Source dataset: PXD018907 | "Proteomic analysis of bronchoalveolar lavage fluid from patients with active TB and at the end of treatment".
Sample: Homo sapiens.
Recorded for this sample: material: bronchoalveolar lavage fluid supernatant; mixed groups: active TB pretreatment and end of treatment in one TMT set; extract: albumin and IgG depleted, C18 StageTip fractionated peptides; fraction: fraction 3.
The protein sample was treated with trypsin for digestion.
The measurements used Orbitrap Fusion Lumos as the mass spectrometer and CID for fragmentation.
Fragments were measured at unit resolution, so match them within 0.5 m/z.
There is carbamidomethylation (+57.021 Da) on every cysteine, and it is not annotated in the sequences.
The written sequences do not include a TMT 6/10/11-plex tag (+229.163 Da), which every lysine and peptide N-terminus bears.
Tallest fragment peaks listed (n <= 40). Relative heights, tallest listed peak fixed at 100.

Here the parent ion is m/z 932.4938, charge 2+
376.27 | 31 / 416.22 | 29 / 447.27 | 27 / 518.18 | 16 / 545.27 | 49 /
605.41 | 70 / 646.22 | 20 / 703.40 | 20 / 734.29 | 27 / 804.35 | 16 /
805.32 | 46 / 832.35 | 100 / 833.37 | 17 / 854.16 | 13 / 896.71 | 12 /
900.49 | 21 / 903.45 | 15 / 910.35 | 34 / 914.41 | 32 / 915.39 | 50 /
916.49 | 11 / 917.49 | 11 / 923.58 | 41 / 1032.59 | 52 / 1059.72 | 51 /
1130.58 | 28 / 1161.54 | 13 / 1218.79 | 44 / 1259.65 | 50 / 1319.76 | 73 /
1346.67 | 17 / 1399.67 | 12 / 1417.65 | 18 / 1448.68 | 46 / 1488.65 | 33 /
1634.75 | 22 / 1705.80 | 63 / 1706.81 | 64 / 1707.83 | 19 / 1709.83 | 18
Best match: WETGEVQAQ[Deamidated]SAAK
Conf.: near certain, 99%
Runners-up: none in contention
Modifications: deamidation on Q9; Molecular formula: C76[13C]8H132N18[15N]2O27; Theoretical neutral mass: 1862.9780 Da; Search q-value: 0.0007; From protein: Lymphocyte-specific protein 1 (LSP1, P33241); Order not shown by the fragments: V6-Q7
Peak assignments:
mz,ion
376.27,y1
416.22,b1
447.27,y2
518.18,y3
545.27,b2
605.41,y4
646.22,b3
703.40,b4
734.29,y5
804.35,a5
805.32,y6
832.35,b5
833.37,b5 iso1
903.45,a6
923.58,p-H2O 2+
1032.59,y8
1130.58,b8
1161.54,y9
1218.79,y10
1259.65,b9
1319.76,y11
1346.67,b10
1399.67,b11-H2O
1417.65,b11
1448.68,y12
1488.65,b12